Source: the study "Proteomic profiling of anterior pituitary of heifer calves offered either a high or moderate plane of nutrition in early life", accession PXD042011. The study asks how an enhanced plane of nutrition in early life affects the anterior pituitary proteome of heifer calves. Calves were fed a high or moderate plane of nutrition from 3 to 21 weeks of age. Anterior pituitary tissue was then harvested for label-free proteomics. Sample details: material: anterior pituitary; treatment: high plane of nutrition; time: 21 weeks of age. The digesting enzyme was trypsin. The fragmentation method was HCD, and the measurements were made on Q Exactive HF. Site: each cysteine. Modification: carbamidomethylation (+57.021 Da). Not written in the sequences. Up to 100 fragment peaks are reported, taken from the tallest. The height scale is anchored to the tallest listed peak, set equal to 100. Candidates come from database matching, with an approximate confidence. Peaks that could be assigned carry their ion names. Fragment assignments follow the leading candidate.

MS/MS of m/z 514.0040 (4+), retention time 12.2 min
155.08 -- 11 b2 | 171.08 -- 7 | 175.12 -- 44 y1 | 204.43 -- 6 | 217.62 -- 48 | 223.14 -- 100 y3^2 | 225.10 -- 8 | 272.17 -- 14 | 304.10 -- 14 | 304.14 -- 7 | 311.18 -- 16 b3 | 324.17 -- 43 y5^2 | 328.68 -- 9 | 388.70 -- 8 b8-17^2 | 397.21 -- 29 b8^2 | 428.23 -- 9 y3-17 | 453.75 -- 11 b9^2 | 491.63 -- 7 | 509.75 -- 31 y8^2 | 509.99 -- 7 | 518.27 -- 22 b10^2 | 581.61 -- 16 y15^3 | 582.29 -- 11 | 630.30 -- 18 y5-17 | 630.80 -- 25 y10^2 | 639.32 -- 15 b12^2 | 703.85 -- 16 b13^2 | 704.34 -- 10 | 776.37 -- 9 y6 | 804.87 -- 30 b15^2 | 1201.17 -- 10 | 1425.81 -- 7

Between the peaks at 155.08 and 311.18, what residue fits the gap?
Between the peaks lies a gap of 156.10, matching arginine (R), for which the residue mass is 156.10.

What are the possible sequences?
GPRPGRGDIEQNESDNRR (0.99)

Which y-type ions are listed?
y1, y3, y5, y6, y8, y10 and y15.

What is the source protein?
Ras GTPase-activating protein-binding protein 2 (G3BP2, F6R199), residues 306 to 323.

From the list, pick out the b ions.
b2, b3, b8, b9, b10, b12, b13 and b15.

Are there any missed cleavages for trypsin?
The number of missed sites is 2: after R6 and R17.